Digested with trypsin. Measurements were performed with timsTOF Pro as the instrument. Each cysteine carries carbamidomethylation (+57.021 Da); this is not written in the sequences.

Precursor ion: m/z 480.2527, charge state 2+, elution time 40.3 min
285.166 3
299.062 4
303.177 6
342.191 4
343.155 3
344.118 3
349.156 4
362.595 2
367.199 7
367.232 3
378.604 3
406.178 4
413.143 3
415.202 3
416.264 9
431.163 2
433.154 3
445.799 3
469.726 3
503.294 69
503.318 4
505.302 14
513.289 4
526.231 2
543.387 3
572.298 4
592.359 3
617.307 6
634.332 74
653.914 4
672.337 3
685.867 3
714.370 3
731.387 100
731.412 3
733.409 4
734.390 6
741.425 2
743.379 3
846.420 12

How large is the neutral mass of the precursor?
958.491 Da, the result of (m/z minus 1.00728) times 2.

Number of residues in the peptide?
Residues: 8.

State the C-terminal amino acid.
R, arginine.

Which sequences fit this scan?
1. LDPMSLQR: very strong, 99%

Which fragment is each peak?
y2-H2O: 285.166
y2: 303.177
y7-NH3^2: 415.202
y3: 416.264
internal DPMS: 431.163
y4: 503.294
b5-H2O: 526.231
y5-NH3: 617.307
y5: 634.332
y6-NH3: 714.370
y6: 731.387
y7: 846.420

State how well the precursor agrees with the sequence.
The error is +0.3 ppm, given a calculated m/z of 480.2526.

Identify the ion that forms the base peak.
Ion: y6. m/z: 731.387. Corresponds to the last 6 residues (PMSLQR), charge 1+.